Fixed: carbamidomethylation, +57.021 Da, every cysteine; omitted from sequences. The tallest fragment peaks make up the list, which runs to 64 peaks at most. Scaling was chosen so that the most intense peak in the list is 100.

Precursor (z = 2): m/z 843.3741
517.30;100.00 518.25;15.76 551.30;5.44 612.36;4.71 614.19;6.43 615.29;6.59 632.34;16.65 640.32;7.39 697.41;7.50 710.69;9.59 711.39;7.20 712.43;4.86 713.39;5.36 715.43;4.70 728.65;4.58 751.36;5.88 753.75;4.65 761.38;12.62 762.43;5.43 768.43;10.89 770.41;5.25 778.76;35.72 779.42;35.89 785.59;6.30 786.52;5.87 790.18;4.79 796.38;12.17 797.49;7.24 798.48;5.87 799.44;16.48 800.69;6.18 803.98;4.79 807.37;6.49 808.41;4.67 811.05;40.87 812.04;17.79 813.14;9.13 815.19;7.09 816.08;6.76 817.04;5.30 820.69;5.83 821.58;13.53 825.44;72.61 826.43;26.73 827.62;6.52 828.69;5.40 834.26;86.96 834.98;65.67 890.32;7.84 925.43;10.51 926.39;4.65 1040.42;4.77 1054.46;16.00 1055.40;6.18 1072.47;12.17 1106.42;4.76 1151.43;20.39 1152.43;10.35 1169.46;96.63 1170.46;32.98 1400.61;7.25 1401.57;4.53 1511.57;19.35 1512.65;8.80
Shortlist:
#1 ERFFSEEEN(deam)GGIDR [very high]
Chemical formula: C71H104N20O28
Theoretical neutral mass: 1684.7329 Da
Mass error: +0.4 ppm
Bonds covered: 8 of 13
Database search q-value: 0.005
Precursor neutral mass: 1684.734 Da
Fragment annotation: 517.30 [y5], 518.25 [y5 M+1], 615.29 [y6-NH3], 632.34 [y6], 761.38 [y7], 762.43 [y7 M+1], 768.43 [a6], 778.76 [y13++], 796.38 [b6], 797.49 [b6 M+1], 834.26 [precursor-H2O++], 890.32 [y8], 925.43 [b7], 926.39 [b7 M+1], 1054.46 [b8], 1055.40 [b8 M+1], 1106.42 [y10], 1151.43 [b9-H2O], 1169.46 [b9], 1170.46 [b9 M+1], 1400.61 [y12], 1401.57 [y12 M+1], 1511.57 [b13], 1512.65 [b13 M+1]

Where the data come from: Recorded for this sample: run type: standard; material: synthetic tryptic peptide pool. Tandem mass spectra were obtained on Orbitrap Fusion ETD by means of CID fragmentation. MS2 resolution: low (0.5 m/z tolerance). The sample consists of synthetic peptides.